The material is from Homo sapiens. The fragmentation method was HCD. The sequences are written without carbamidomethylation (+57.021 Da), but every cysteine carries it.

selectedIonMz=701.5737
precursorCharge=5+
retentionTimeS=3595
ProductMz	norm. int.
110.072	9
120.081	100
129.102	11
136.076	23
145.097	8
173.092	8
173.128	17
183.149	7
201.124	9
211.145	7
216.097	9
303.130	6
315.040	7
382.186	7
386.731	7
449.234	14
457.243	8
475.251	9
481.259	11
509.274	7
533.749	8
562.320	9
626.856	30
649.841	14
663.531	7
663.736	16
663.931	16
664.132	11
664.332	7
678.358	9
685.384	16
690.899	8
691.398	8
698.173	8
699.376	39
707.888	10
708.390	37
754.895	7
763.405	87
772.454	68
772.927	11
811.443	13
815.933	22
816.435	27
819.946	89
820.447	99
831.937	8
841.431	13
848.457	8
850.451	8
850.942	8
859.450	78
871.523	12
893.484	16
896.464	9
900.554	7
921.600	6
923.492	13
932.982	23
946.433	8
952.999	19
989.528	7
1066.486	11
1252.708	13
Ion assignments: immonium H = 110.072 | immonium F = 120.081 | y1-H2O = 129.102 | immonium Y = 136.076 | y3-NH3++ = 173.092 | int. LS-CO = 173.128 | int. PL-CO = 183.149 | int. LS = 201.124 | int. PL = 211.145 | int. SQ = 216.097 | int. SSQ = 303.130 | int. PFH = 382.186 | y7++ = 386.731 | y4 = 449.234 | b5-H2O = 457.243 | b5 = 475.251 | int. PFHV = 481.259 | b14+++ = 509.274 | y5 = 562.320 | y11++ = 626.856 | b12++ = 649.841 | b7 = 685.384 | b13++ = 699.376 | y12++ = 708.390 | b14-NH3++ = 754.895 | b14++ = 763.405 | y7 = 772.454 | y14++ = 815.933 | y14++ M+1 = 816.435 | b15++ = 819.946 | b15++ M+1 = 820.447 | b8 = 848.457 | y15-H2O++ = 850.451 | y15-NH3++ = 850.942 | y15++ = 859.450 | y8 = 871.523 | b16++ = 893.484 | y16++ = 932.982 | y17++ = 989.528 | y11 = 1252.708
Rank 1: KATSSPLYLAHEVQLFSSQYPFHVPLLSSQK at M+1
Estimated confidence: 0.90
Other candidates: none close
PTMs: none
Calculated monoisotopic mass: 3501.8296 Da
Explained intensity: 80%
Backbone bonds with an ion: 15 of 30
From protein: Lymphotoxin-alpha (LTA, P01374)
Position in protein: 123-153
Protein's organism: Homo sapiens
Order not shown by the fragments: K1-S5, P6-L7, L9-E12, S18-Q19, P21-H23, P25-L26, S28-K31